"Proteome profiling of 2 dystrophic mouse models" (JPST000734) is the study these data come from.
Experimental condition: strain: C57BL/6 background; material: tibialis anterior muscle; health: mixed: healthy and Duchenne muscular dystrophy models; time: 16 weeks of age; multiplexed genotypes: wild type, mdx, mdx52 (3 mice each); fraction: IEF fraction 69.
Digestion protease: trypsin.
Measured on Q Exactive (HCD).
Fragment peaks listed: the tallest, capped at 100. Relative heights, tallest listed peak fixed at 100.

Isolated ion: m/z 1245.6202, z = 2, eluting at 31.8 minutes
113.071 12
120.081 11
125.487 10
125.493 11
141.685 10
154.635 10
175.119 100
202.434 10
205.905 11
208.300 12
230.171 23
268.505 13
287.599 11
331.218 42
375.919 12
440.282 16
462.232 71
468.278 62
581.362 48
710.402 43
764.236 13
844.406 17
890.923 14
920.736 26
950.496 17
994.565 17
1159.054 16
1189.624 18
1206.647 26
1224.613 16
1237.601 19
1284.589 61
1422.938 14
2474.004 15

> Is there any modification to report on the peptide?
Yes, specifically a TMT 6/10/11-plex tag on the N-terminus and carbamidomethylation on C9.

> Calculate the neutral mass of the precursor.
2489.226 Da, calculated as (m/z − 1.00728) × 2.

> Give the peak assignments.
175.119 = y1, 462.232 = y4, 468.278 = b2, 1284.589 = y11, 581.362 = b3, 710.402 = b4, 331.218 = b1, 1206.647 = b8, 230.171 = whole tag, 1189.624 = b8-NH3, 950.496 = y8, 844.406 = b12^2+, 994.565 = b6, 440.282 = a2, 890.923 = y15^2+, 120.081 = immonium F

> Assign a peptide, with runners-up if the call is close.
[TMT6plex]-THIEQRPDC[Carbamidomethyl]SSFVIESAER [99%]

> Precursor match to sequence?
Theoretical m/z = 1245.6159, thus error = +3.5 ppm.

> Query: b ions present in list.
b1, b2, b3, b4, b6, b8 and b12.

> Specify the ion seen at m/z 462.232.
The identity of the m/z 462.232 peak is y4: the last 4 residues (SAER), charge 1+.